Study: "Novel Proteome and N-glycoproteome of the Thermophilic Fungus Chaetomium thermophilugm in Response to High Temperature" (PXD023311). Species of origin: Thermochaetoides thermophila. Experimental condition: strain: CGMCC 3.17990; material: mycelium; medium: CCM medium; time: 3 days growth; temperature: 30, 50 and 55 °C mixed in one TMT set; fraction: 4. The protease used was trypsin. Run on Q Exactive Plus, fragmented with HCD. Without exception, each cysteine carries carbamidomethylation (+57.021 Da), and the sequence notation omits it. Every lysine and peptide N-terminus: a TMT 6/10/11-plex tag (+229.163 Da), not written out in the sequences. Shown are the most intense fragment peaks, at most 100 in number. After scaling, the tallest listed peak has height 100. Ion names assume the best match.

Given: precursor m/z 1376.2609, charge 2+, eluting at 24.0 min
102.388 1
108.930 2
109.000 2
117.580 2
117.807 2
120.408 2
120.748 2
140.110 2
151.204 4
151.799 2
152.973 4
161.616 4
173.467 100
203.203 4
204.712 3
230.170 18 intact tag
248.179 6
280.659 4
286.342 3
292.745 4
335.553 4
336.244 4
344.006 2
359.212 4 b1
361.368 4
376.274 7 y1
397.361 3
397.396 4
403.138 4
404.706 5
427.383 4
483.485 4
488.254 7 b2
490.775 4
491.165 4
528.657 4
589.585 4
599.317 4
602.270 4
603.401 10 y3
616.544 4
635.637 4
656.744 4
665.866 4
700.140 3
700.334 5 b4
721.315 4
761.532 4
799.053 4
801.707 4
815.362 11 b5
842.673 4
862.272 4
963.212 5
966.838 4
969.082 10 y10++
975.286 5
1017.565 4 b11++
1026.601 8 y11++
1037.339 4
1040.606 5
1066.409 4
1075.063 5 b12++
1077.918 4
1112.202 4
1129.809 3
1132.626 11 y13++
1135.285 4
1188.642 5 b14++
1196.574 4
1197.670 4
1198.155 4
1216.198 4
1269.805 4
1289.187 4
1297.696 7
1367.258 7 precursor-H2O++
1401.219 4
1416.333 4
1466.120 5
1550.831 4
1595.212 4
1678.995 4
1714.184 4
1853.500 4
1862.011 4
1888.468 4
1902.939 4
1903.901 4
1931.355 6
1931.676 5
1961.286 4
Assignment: EEPDDKVKEFEDNLK - 98%
Chemical formula: C111[13C]16H203N23[15N]4O39
Calculated monoisotopic mass: 2750.5150 Da
Precursor mass error: -2.8 ppm
Explained intensity: 23%
Bonds covered: 7 of 14
Source protein: Dienelactone hydrolase domain-containing protein (CTHT_0013300, G0S1E4)
Position in protein: 280-294
Species: Chaetomium thermophilum
Observed mass: 2750.507 Da